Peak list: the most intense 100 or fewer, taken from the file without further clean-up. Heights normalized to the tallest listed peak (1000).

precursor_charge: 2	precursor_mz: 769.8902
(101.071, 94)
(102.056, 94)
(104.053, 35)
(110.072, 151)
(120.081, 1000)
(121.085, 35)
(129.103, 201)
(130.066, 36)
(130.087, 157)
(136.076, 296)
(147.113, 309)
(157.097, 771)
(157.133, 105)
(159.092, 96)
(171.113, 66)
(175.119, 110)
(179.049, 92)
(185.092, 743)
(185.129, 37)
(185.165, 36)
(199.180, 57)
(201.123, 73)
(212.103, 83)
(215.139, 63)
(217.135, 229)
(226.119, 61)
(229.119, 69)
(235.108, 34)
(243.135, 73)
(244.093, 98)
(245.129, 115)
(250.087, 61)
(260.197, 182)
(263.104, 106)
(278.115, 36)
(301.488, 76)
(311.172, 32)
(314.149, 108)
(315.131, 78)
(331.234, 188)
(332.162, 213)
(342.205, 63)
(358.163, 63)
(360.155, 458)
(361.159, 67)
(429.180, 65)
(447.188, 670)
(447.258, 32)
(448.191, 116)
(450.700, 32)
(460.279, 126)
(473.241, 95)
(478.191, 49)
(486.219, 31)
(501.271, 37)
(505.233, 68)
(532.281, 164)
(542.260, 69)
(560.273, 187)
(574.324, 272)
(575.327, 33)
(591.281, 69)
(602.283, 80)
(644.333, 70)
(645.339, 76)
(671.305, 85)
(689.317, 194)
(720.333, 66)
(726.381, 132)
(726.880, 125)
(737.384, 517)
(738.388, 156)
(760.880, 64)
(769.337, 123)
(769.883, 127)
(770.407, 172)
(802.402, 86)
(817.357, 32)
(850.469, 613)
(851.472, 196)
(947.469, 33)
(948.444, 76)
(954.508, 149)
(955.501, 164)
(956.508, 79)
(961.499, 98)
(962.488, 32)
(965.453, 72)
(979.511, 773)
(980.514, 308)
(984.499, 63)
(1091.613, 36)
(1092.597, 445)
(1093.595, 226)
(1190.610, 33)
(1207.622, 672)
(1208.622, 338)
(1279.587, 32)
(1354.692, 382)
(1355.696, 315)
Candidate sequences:
  SPFDLELYNEALK: almost certain, 99%
Monoisotopic mass: 1537.7664 Da | Intensity explained: 84% | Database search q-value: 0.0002 | From protein: Replication protein A3 (RPA3, A0A8V0XI10) | Location: 159-171 | Species: Gallus gallus | Observed mass: 1537.766 Da
Fragment ions: imm(F) at 120.081, y8 at 979.511, a2 at 157.097, b2 at 185.092, y10 at 1207.622, b4 at 447.188, y7 at 850.469, y6 at 737.384, internal PFD at 360.155, y9 at 1092.597, y11 at 1354.692, y10 iso1 at 1208.622, y11 iso1 at 1355.696, y1 at 147.113, y8 iso1 at 980.514, imm(Y) at 136.076, y5 at 574.324, internal PF-28 at 217.135, y9 iso1 at 1093.595, b3 at 332.162, y1-18 at 129.103, y7 iso1 at 851.472, b6 at 689.317, y3 at 331.234, b5 at 560.273, y2 at 260.197, a5 at 532.281, y1-17 at 130.087, y6 iso1 at 738.388, y12^2 at 726.381, y4 at 460.279, y12^2 iso1 at 726.880, b4 iso1 at 448.191, internal PF at 245.129, b3-18 at 314.149, internal FD at 263.104, internal AL-28 at 157.133, y8-18 at 961.499, internal NE at 244.093, internal PFDL at 473.241, imm(E) at 102.056, b7 at 802.402, b6-18 at 671.305, internal PFDLE at 602.283, internal NEA at 315.131, internal DL-28 at 201.123, internal LE at 243.135, internal DL at 229.119, b5-18 at 542.260, internal FDLE at 505.233, internal PFD iso1 at 361.159, b4-18 at 429.180, prec-18^2 at 760.880, internal DLE at 358.163, internal LE-28 at 215.139, internal YNEA at 478.191, internal AL at 185.129, internal YN at 278.115, imm(F) iso1 at 121.085, internal FD-28 at 235.108, y5 iso1 at 575.327, y8-17 at 962.488, b11 at 1279.587

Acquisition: Experimental condition: organism: Gallus gallus; fraction: high-pH fraction 7. The peptides result from digestion with trypsin. Acquisition: HCD on Q Exactive.